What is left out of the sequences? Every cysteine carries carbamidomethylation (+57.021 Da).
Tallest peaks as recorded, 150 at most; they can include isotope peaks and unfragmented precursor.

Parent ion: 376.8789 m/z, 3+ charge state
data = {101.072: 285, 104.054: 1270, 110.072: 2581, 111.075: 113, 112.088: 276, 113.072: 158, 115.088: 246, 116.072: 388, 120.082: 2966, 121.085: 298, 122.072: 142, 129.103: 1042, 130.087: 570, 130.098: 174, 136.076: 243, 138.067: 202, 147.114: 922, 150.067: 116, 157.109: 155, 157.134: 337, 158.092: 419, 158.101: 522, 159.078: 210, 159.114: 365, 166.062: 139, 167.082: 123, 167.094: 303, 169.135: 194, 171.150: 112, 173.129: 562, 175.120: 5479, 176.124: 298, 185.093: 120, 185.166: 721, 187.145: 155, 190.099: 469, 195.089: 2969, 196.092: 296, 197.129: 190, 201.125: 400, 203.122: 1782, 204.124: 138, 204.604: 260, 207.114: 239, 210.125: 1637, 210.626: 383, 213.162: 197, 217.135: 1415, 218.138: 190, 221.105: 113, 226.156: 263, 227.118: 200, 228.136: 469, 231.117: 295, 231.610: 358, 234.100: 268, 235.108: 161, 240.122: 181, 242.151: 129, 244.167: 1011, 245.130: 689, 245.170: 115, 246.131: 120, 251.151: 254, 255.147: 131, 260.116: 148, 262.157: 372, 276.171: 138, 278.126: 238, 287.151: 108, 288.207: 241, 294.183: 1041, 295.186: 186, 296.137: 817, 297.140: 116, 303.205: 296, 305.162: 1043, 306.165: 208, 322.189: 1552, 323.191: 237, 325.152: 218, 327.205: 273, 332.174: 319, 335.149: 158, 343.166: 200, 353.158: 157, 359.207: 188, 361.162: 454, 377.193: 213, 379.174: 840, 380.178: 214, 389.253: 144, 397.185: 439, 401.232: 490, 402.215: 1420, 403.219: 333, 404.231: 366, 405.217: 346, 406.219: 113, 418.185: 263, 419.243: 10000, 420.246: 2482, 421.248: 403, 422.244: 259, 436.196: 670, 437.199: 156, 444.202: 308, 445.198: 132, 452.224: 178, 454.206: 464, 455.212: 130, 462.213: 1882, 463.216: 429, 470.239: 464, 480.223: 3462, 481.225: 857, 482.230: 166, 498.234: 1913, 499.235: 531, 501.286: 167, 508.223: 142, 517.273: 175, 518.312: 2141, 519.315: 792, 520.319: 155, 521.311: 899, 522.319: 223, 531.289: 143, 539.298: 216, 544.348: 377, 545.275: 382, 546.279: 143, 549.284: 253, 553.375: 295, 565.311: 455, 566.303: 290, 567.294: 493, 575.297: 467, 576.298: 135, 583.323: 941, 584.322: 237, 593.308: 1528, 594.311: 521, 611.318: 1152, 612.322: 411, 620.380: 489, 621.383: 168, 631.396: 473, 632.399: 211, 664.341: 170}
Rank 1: HGTTTIVPFR
Est. probability: 0.99
PTMs: none
Formula: C51H81N15O14
Precursor error: +5.4 ppm
Explained intensity: 65%
Backbone bonds with an ion: 8 of 9
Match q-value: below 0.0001
Peaks accounted for: 419.243 -> y3 | 175.120 -> y1 | 480.223 -> b5-18 | 195.089 -> b2 | 120.082 -> immonium F | 110.072 -> immonium H | 420.246 -> y3 13C | 518.312 -> y4 | 498.234 -> b5 | 210.125 -> y3^2 | 322.189 -> y2 | 593.308 -> b6-18 | 402.215 -> y3-17 | 217.135 -> internal PF-28 | 611.318 -> b6 | 305.162 -> y2-17 | 583.323 -> a6 | 481.225 -> b5-18 13C | 379.174 -> b4-18 | 296.137 -> b3 | 519.315 -> y4 13C | 185.166 -> internal IV-28 | 245.130 -> internal PF | 499.235 -> b5 13C | 594.311 -> b6-18 13C | 401.232 -> y3-18 | 631.396 -> y5 | 470.239 -> a5 | 397.185 -> b4 | 158.092 -> y1-17 | 612.322 -> b6 13C | 421.248 -> y3 13C2 | 210.626 -> y3^2 13C | 403.219 -> y3-17 13C | 167.094 -> a2 | 121.085 -> immonium F 13C | 176.124 -> y1 13C | 196.092 -> b2 13C | 112.088 -> immonium R-17 | 278.126 -> b3-18 | 323.191 -> y2 13C | 584.322 -> a6 13C | 380.178 -> b4-18 13C | 632.399 -> y5 13C | 159.078 -> internal GT | 306.165 -> y2-17 13C | 213.162 -> internal IV | 169.135 -> internal VP-28 | 218.138 -> internal PF-28 13C | 197.129 -> internal VP | 501.286 -> y4-17 | 482.230 -> b5-18 13C2 | 520.319 -> y4 13C2 | 157.109 -> y1-18 | 246.131 -> internal PF 13C | 297.140 -> b3 13C | 111.075 -> immonium H 13C

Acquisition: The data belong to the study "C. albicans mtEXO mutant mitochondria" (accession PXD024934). Sampled organism(s): Candida albicans. Sample details: material: isolated mitochondria; extract: FASP trypsin digest. Digestion: trypsin. The measurements used LTQ Orbitrap Elite as the mass spectrometer and HCD for fragmentation.